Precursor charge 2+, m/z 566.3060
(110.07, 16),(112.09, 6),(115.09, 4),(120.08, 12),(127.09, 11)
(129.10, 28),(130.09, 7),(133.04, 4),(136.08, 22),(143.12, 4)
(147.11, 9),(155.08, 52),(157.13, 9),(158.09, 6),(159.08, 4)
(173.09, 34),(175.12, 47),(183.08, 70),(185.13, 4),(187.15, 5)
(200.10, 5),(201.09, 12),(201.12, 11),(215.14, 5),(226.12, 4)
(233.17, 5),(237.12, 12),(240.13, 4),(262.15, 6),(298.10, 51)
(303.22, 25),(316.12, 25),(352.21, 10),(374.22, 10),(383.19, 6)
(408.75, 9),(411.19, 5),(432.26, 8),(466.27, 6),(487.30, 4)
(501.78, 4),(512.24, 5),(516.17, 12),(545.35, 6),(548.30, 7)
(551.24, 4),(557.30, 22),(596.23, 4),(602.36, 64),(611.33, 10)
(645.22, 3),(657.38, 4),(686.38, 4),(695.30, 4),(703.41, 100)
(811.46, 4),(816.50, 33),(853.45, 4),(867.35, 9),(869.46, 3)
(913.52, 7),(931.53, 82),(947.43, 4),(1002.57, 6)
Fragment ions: 112.09: R-NH3 immonium | 158.09: y1-NH3 | 159.08: TG internal | 173.09: a2 | 175.12: y1 | 183.08: b2-H2O | 187.15: LT-CO internal | 201.09: b2 | 215.14: LT internal | 298.10: b3-H2O | 303.22: y2 | 316.12: b3 | 352.21: y6²⁺ | 408.75: y7²⁺ | 411.19: b4-H2O | 432.26: y3 | 466.27: y8²⁺ | 512.24: b5-H2O | 545.35: y4 | 557.30: parent-H2O²⁺ | 602.36: y5 | 686.38: y6-NH3 | 703.41: y6 | 816.50: y7 | 913.52: y8-H2O | 931.53: y8 | 1002.57: y9
Best hit: (+42.01)-SADLTGLEKR
Reliability: 75%
Other candidates: none of these, 25%

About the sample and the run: The sample derives from Homo sapiens. Cells grown 72 h, crosslinked with DTBP, lysed in RIPA, cell bodies washed off, adhesion complexes scraped, acetone-precipitated, in-gel trypsin digested; nanoLC-MS/MS (UltiMate 3000, Q Exactive HF, 60 min gradient), Mascot/Scaffold spectral counting. Recorded for this sample: material: integrin adhesion complexes from keratinocytes; time: 72 h culture; extract: DTBP-crosslinked integrin adhesion complex isolation, in-gel trypsin digestion. Enzymatic digestion was performed using trypsin. These spectra were measured on Q Exactive HF.